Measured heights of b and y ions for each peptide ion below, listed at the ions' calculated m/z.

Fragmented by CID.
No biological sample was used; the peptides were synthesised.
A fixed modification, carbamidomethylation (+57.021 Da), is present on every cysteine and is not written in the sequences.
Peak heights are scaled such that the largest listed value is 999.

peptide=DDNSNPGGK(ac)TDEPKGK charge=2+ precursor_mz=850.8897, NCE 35
332.2292	20	y3
345.1041	20	b3
429.2820	240	y4
432.1361	40	b4
501.2667	10	y9 2+
529.7775	10	y10 2+
546.1790	40	b5
558.3246	230	y5
578.3038	140	y11 2+
635.3253	40	y12 2+
673.3515	70	y6
678.8413	70	y13 2+
700.2533	10	b7
735.8628	410	y14 2+
757.2747	20	b8
774.3992	180	y7
777.8370	10	b15 2+
793.3763	270	y15 2+
927.3802	80	b9
944.5048	40	y8
1001.5262	80	y9
1028.4280	30	b10
1058.5476	80	y10
1143.4548	180	b11
1155.6005	999	y11
1269.6433	60	y12
1272.4974	130	b12
1356.6754	20	y13
1497.6453	20	b14

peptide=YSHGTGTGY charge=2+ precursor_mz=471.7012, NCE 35
182.0812	676	y1
239.1026	692	y2
251.1026	46	b2
340.1503	92	y3
381.1643	61	b8 2+
388.1616	92	b3
390.1696	31	y8 2+
397.1718	77	y4
445.1830	184	b4
498.2195	31	y5
546.2307	169	b5
555.2409	108	y6
603.2521	138	b6
692.2998	61	y7
704.2998	768	b7
761.3213	999	b8
779.3318	108	y8

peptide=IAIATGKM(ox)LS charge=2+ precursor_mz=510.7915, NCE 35
185.1284	250	b2
219.1339	140	y2
298.2125	290	b3
366.1693	40	y3
369.2496	310	b4
401.7282	460	b8 2+
418.7310	280	y8 2+
454.2495	30	y9 2+
458.2702	999	b9 2+
470.2973	310	b5
494.2643	100	y4
527.3188	40	b6
551.2858	689	y5
652.3334	739	y6
655.4138	110	b7
723.3705	589	y7
802.4492	669	b8
836.4546	420	y8
907.4918	30	y9
915.5332	140	b9

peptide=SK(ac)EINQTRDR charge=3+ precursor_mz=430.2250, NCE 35
175.1190	20	y1
258.1448	120	b2
387.1874	50	b3
395.2017	60	y6 2+
451.7438	140	y7 2+
516.2651	999	y8 2+
557.7780	20	b9 2+
601.3178	30	y9 2+

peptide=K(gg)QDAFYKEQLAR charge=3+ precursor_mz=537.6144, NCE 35
175.1190	50	y1
180.1237	10	y3 2+
186.1055	10	b2 2+
246.1561	100	y2
308.6743	20	y5 2+
352.6718	70	b5 2+
359.2401	150	y3
371.2037	110	b2
372.7218	190	y6 2+
454.2534	240	y7 2+
486.2307	220	b3
487.2987	370	y4
498.2509	20	b7 2+
527.7877	90	y8 2+
557.2678	40	b4
562.7722	649	b8 2+
616.3413	699	y5
620.8196	999	y10 2+
626.8015	50	b9 2+
683.3435	30	b10 2+
684.8489	210	y11 2+
704.3362	170	b5
718.8621	40	b11 2+
744.4363	160	y6
867.3995	230	b6
907.4996	40	y7
995.4945	30	b7

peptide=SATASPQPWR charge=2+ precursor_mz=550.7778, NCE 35
159.0764	10	b2
175.1190	50	y1
260.1241	80	b3
331.1612	100	b4
342.1848	20	y5 2+
385.7008	40	y6 2+
418.1932	390	b5
458.2510	410	y3
471.7432	579	y8 2+
507.2618	20	y9 2+
515.2460	30	b6
586.3096	30	y4
643.3046	250	b7
683.3624	999	y5
740.3574	10	b8
770.3944	509	y6
841.4315	190	y7
926.4366	90	b9
942.4792	60	y8

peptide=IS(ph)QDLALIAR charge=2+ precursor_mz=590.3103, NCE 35
175.1190	70	y1
246.1561	649	y2
272.1843	20	y5 2+
281.0897	80	b2
328.7263	50	y6 2+
359.2401	749	y3
386.2398	20	y7 2+
409.1483	30	b3
450.2691	120	y8 2+
472.3242	799	y4
524.1752	230	b4
533.7682	270	y9 2+
543.3613	999	y5
637.2593	100	b5
656.4454	350	y6
708.2964	80	b6
771.4723	250	y7
821.3804	90	b7
899.5309	200	y8
934.4645	90	b8
1005.5016	70	b9
1066.5293	80	y9

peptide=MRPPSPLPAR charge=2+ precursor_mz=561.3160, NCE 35
175.1190	30	y1
288.1489	270	b2
343.2088	20	y3
369.2189	10	y7 2+
417.7452	220	y8 2+
495.7958	30	y9 2+
553.3456	40	y5
640.3777	20	y6
737.4304	40	y7
779.4233	120	b7
834.4832	999	y8
947.5131	100	b9

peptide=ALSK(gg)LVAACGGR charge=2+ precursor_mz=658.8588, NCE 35
232.1404	20	y2
272.1605	40	b3
289.1619	110	y3
399.2476	20	b7 2+
449.1925	360	y4
514.2984	150	b4
520.2296	549	y5
523.2822	160	y9 2+
543.2922	50	b10 2+
566.7982	659	y10 2+
571.8030	60	b11 2+
591.2668	999	y6
623.3403	90	y11 2+
627.3824	410	b5
690.3351	729	y7
726.4509	519	b6
797.4880	340	b7
803.4193	519	y8
868.5251	190	b8
1028.5558	120	b9
1045.5571	40	y9
1085.5771	40	b10
1132.5891	40	y10
1142.5986	40	b11

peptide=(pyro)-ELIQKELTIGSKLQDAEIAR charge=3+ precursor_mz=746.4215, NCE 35
225.1234	10	b2
246.1561	30	y2
338.2074	100	b3
359.2401	170	y3
458.2484	40	y8 2+
466.2660	70	b4
469.2713	30	b8 2+
488.2827	110	y4
522.2958	160	y9 2+
554.3240	20	b10 2+
559.3198	779	y5
565.8118	100	y10 2+
594.3610	460	b5
597.8401	20	b11 2+
650.8646	250	y12 2+
661.8876	30	b12 2+
674.3468	559	y6
701.3884	280	y13 2+
718.4296	270	b13 2+
723.4036	170	b6
757.9305	350	y14 2+
782.4589	110	b14 2+
802.4053	889	y7
822.4518	919	y15 2+
836.4876	140	b7
839.9724	589	b15 2+
875.4909	40	b16 2+
886.4993	789	y16 2+
915.4894	999	y8
937.5353	90	b8
940.0122	60	b17 2+
950.5286	240	y17 2+
996.5543	30	b18 2+
1007.0706	30	y18 2+
1032.0728	10	b19 2+
1043.5844	100	y9
1050.6194	110	b9
1063.6127	20	y19 2+
1107.6409	30	b10
1130.6165	70	y10
1187.6378	160	y11
1194.6729	50	b11
1300.7219	20	y12
1322.7678	80	b12
1401.7697	10	y13